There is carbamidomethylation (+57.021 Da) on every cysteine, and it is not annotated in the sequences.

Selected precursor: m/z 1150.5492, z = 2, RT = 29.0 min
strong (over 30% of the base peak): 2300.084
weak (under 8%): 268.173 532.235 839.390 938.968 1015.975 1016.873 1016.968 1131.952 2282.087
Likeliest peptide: APVPADSNSGVGEKADEELMQR
Confidence in the match: possible, 60%
Neutral mass: 2299.084 Da
Peak assignments: 839.39 b_9 | 1016.97 y_19++ | 2300.08 parent

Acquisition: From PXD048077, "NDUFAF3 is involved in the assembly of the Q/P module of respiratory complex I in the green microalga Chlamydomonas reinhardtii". The sample comes from Chlamydomonas reinhardtii. Experimental condition: material: purified mitochondria; extract: immunoprecipitation eluate. The protease here was trypsin. Data acquired on Q Exactive.